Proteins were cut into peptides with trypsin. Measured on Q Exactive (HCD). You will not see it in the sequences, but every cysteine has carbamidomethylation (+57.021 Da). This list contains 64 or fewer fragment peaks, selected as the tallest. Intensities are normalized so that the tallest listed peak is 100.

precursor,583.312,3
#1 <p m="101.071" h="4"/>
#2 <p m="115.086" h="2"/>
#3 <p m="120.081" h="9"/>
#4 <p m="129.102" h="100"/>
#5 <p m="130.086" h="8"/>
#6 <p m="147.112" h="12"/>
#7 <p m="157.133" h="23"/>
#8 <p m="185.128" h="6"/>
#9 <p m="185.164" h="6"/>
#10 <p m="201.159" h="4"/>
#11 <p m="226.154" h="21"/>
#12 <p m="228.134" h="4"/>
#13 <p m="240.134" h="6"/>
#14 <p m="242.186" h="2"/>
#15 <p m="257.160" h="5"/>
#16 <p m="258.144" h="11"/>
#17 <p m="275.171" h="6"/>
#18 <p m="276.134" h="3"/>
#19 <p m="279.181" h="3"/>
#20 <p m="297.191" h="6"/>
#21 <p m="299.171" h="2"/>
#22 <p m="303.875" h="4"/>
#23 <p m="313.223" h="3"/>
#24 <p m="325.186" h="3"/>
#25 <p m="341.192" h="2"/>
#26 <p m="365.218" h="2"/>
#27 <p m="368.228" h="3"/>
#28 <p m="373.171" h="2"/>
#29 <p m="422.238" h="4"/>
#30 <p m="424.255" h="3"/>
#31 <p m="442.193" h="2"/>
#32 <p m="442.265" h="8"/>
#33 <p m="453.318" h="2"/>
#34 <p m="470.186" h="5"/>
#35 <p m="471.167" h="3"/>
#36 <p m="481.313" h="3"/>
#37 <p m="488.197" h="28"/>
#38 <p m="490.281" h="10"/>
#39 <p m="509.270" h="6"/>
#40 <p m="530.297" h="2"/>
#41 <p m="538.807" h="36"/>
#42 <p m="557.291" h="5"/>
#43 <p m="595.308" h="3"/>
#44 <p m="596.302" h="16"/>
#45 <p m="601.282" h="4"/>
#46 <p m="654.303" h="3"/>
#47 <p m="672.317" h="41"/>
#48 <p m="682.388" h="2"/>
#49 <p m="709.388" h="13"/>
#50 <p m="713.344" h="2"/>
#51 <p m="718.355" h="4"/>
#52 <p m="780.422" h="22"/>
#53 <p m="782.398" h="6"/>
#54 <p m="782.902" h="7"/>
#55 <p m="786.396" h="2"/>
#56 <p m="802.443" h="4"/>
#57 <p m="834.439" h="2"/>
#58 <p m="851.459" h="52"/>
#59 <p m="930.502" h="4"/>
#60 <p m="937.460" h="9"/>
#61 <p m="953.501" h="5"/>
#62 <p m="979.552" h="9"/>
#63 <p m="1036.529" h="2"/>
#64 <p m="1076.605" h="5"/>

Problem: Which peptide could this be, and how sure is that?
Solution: ALKEDDPKAALSSFQK
Est. probability: 99%

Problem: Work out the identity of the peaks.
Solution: 101.071 (imm. Q) | 120.081 (imm. F) | 129.102 (y(1)-18) | 130.086 (y(1)-17) | 147.112 (y(1)) | 157.133 (a(2)) | 185.128 (b(2)) | 226.154 (internal PK) | 242.186 (internal LK) | 257.160 (y(2)-18) | 258.144 (y(2)-17) | 275.171 (y(2)) | 276.134 (internal FQ) | 297.191 (internal PKA) | 313.223 (b(3)) | 368.228 (internal PKAA) | 373.171 (internal KED) | 422.238 (y(3)) | 424.255 (b(4)-18) | 442.265 (b(4)) | 481.313 (internal PKAAL) | 488.197 (internal KEDD) | 490.281 (y(9)^2) | 509.270 (y(4)) | 530.297 (y(10)-17^2) | 538.807 (y(10)^2) | 557.291 (b(5)) | 596.302 (y(5)) | 654.303 (b(6)-18) | 672.317 (b(6)) | 709.388 (y(6)) | 718.355 (y(13)^2) | 780.422 (y(7)) | 782.398 (y(14)^2) | 782.902 (y(14)^2 13C) | 834.439 (y(8)-17) | 851.459 (y(8)) | 979.552 (y(9)) | 1076.605 (y(10))

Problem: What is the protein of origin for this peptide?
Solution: COP9 signalosome complex subunit 2 (COPS2, P61201), residues 41 to 56.

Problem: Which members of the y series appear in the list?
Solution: y1, y2, y3, y4, y5, y6, y7, y8, y9, y10, y13 and y14.